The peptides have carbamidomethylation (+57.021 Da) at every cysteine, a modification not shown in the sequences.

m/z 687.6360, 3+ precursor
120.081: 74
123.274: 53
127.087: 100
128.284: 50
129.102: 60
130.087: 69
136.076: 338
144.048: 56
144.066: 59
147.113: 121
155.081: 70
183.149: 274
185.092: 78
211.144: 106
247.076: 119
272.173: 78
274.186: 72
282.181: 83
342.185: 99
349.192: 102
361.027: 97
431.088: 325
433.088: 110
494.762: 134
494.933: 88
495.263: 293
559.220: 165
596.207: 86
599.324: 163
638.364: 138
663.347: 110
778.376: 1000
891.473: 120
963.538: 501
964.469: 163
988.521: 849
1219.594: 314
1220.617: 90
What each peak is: 147.113 -> y1+ +K | 349.192 -> y3+ +AM | 663.347 -> y6+ +QSV | 778.376 -> y7+ +D | 891.473 -> y8+ +I | 988.521 -> y9+ +P | 494.762 -> y9++ | 129.102 -> y1-H2O+ | 130.087 -> y1-NH3+ | 559.220 -> b5-H2O+ | 183.149 -> int. PI-CO | 211.144 -> int. PI | 247.076 -> int. MD | 120.081 -> imm(F) | 136.076 -> imm(Y)
Match: EADNFSYMDPIDQSVAMK
Confidence: fairly high
Other candidates: none
Modified residues: none
Formula: C88H133N21O32S2
Bonds covered: 6 of 17
From protein: phosphoglucomutase (alpha-D-glucose-1,6-bisphosphate-dependent) (LOC113503659, A0A7E5WL71)
Location: 469-486
Residues the ladder does not order: E1-D9, Q13-V15, A16-M17

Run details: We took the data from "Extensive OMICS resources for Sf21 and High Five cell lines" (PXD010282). The study covers Spodoptera frugiperda and Trichoplusia ni. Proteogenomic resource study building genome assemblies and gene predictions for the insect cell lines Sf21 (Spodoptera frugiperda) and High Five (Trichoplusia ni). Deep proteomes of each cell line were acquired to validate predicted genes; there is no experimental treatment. The sample: strain: High Five; material: cells; extract: tryptic peptides, high pH reversed-phase prefractionated; method: MaxQuant Andromeda peak list, HCD FTMS. Proteins were subjected to digestion with trypsin. Multiply charged fragments may be listed at their singly charged m/z, since the data were charge-deconvoluted.